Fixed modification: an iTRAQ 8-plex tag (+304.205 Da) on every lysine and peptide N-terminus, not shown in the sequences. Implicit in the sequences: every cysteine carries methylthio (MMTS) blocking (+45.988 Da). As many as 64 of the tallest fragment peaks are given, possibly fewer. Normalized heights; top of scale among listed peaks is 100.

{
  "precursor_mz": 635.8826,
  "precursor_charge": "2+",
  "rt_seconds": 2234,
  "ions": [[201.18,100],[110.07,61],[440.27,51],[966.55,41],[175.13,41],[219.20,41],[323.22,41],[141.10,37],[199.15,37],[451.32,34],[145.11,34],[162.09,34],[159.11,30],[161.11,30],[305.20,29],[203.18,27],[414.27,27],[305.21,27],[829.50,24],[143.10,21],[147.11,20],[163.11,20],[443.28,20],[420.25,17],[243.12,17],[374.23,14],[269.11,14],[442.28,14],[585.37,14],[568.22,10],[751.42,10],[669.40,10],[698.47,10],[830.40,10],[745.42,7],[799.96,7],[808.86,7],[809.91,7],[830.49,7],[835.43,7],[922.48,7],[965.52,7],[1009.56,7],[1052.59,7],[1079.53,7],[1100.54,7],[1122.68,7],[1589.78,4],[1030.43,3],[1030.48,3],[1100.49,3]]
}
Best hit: HMLPTVLR
Chance of being right: 90%
Modifications: only the fixed ones
Chemical formula: C50[13C]7H99N16[15N]O13S
Calculated monoisotopic mass: 1269.7534 Da
Share of listed intensity explained: 14%
Bond coverage: 3 of 7
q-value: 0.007
Order not fixed by the main ion series: P4-R8
Peaks accounted for: 110.07 = immonium H, 414.27 = a1, 442.28 = b1, 585.37 = y5, 698.47 = y6, 829.50 = y7

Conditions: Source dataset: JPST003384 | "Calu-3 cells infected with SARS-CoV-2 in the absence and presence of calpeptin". Organism: Homo sapiens. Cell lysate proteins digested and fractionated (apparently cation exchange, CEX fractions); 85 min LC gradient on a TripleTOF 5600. Sample conditions: strain: Calu-3; material: cells. Protease used: trypsin. Which instrument? TripleTOF 5600.